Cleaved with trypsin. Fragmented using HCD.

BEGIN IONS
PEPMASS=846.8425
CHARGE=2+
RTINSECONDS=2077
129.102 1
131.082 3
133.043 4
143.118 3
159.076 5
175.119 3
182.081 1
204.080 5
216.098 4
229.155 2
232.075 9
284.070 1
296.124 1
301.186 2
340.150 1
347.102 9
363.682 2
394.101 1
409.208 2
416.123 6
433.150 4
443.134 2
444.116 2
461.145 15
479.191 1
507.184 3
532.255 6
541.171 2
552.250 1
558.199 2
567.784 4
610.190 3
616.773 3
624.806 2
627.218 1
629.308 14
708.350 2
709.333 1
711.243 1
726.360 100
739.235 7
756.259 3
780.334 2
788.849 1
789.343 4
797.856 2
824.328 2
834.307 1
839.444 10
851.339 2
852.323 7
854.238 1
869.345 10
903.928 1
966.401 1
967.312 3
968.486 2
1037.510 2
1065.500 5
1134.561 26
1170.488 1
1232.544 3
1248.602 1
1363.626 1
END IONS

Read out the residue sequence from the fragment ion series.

The precursor ion at m/z 846.8425 carries charge 2+, so its neutral mass is 1691.670 Da.

In the y series, reading runs from the C-terminus and begins at water plus a proton (19.018):
y1 175.119: +156.101 = R
y(n) 532.255: +357.136 = an unassigned stretch
y(n) 629.308: +97.053 = P
y(n) 726.360: +97.052 = P
y(n) 839.444: +113.084 = L/I
y(n) 968.486: +129.042 = E
y(n) 1232.544: +264.058 = an unassigned stretch
Between the last y ion and the whole peptide (MH+): 460.13 = an unassigned stretch

Stepping through the b ions from the N-terminus, beginning from a proton (1.007):
b2 232.075: +231.068 = a gap that may be A + C(+57.02) (this step gives no order)
b3 347.102: +115.027 = D
b4 461.145: +114.043 = N
b5 558.199: +97.054 = P
b(n) 854.238: +296.039 = an unassigned stretch

Between the cleavages of b 558.199 and y 968.486, by the precursor mass: 167.00 = S(+79.97)

What the steps support is [231.068]DNPS(+79.97)ELPP[357.136]R; they leave the rest open. Read L as L or I.

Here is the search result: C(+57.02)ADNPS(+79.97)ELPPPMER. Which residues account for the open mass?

The gap of 231.068 is C(+57.02)A, calculated 231.068.
The gap of 357.136 is PME, calculated 357.136.
Its calculated mass is 1691.668 Da, and the precursor gives 1691.670.

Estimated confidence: 99%
What each peak is:
y6: 726.360
y10-H3PO4: 1134.561
b4: 461.145
y5: 629.308
y7: 839.444
b8-H3PO4: 869.345
b2: 232.075
b3: 347.102
y4: 532.255
a2: 204.080
a4: 433.150
a1: 133.043
y10-H3PO4^2: 567.784
b7-H3PO4: 756.259
PS(+79.97)EL internal: 507.184
y10^2: 616.773
y10: 1232.544
y1: 175.119
y8: 968.486
b4-NH3: 444.116
b4-H2O: 443.134
prec-H3PO4^2: 797.856
y9-H3PO4: 1037.510
b5: 558.199
b5-NH3: 541.171
y11-H3PO4^2: 624.806
y6-H2O: 708.350
y11-H3PO4: 1248.602
y6-NH3: 709.333
PS(+79.97)E internal: 394.101
b9-H3PO4: 966.401
b7: 854.238
y12-H3PO4: 1363.626
PPPME internal: 552.250
b6-H3PO4: 627.218